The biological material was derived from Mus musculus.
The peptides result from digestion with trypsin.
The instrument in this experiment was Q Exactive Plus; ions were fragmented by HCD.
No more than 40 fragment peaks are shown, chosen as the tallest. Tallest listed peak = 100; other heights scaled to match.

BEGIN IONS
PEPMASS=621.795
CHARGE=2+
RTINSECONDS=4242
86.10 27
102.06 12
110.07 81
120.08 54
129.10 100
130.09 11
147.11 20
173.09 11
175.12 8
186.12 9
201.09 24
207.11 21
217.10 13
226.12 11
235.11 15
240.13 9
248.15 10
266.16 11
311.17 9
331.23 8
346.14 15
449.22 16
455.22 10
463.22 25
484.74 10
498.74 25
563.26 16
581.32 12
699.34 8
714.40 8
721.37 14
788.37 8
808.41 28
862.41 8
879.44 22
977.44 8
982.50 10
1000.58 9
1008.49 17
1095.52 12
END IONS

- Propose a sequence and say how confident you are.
  1. FSEASGSSLTEK | probable, 90%

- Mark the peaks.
  86.10: imm(L/I) | 102.06: imm(E) | 120.08: imm(F) | 129.10: y_1-18 | 130.09: y_1-17 | 147.11: y_1 | 207.11: a_2 | 217.10: b_2-18 | 235.11: b_2 | 346.14: b_3-18 | 721.37: y_7 | 808.41: y_8 | 879.44: y_9 | 1008.49: y_10 | 1095.52: y_11

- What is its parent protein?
  Germinal-center associated nuclear protein (Mcm3ap, Q9WUU9), residues 1929 to 1940.

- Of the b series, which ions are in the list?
  b2.

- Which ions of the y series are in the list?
  y1, y7, y8, y9, y10 and y11.

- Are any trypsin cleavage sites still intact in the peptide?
  None.